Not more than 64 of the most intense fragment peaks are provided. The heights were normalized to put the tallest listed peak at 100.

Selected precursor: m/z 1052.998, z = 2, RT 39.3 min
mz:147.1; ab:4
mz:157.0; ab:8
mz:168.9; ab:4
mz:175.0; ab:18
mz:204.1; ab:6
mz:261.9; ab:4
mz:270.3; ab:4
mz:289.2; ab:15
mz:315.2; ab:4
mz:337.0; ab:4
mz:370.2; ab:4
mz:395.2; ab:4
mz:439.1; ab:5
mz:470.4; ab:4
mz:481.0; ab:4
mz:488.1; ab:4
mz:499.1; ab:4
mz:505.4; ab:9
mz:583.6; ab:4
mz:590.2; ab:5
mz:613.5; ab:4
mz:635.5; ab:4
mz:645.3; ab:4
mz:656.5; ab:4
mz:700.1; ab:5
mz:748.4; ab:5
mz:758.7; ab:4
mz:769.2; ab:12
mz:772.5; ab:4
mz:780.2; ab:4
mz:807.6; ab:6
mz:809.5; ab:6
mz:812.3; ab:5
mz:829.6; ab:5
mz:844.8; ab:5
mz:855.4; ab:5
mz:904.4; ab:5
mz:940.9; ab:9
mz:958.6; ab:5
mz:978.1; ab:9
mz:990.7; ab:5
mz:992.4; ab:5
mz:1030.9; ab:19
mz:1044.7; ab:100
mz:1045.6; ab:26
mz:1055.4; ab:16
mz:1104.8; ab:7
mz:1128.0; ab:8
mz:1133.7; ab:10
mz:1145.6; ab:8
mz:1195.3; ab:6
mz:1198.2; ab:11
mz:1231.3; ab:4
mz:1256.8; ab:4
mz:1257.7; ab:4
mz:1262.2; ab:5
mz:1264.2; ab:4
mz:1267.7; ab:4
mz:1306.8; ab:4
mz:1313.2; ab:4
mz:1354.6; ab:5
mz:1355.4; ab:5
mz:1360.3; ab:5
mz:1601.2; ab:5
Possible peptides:
  RSTSTLYSQFQTAESENR, fairly high, 90%
Monoisotopic mass: 2103.9821 Da
Explained intensity: 11%
Cleavages seen: 4 of 17
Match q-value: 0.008
Protein: Myotubularin-related protein 5 (Sbf1, Q6ZPE2)
Protein positions: 1745-1762
Organism: Mus musculus
Observed mass: 2103.981 Da
Fragment matches: y1+ 175.0 | y2+ 289.2 | y4+ 505.4 | y1-H2O+ 157.0 | b7+ 809.5

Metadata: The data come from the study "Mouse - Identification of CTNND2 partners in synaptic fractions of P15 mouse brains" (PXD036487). Sample species: Mus musculus. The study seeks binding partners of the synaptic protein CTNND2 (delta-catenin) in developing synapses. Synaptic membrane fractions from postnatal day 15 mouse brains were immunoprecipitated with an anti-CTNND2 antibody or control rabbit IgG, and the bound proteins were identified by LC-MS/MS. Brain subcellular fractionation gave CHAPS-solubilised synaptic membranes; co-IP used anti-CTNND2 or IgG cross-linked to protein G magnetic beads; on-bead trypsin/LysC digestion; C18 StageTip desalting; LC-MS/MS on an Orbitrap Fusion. The sample: strain: Swiss; material: brain synaptic membrane fraction; time: postnatal day 15. Protease for the digest: trypsin. Instrument used: Orbitrap Fusion. Fragmentation used: HCD. Fragment masses are of low resolution, good to about 0.5 m/z.